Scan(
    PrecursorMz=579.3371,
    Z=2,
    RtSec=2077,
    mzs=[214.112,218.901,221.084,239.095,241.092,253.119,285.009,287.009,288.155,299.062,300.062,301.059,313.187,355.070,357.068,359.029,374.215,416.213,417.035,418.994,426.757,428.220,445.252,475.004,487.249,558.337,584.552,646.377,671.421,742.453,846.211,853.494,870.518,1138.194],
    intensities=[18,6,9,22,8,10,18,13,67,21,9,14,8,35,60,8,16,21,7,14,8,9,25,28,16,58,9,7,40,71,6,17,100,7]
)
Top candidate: SK[Lactyl]QAILAAQR
Certainty: 0.75
Annotated peaks: b2 = 288.155, internal-QAI = 313.187, y3 = 374.215, b3 = 416.213, y4-17 = 428.220, y4 = 445.252, b4 = 487.249, y5 = 558.337, y6 = 671.421, y7 = 742.453, y8-17 = 853.494, y8 = 870.518

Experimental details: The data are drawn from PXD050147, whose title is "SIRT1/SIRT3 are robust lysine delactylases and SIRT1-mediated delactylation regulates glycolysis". Species: Homo sapiens. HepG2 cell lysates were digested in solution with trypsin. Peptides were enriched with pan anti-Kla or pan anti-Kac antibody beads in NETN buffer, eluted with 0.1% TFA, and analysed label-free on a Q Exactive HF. Sample conditions: strain: HepG2; material: cells; health: hepatoblastoma; genotype: SIRT1 knockout; extract: lysine lactylation peptide enrichment (pan anti-Kla). Protease for the digest: trypsin. The mass spectrometer used was Q Exactive HF, with HCD as the fragmentation method.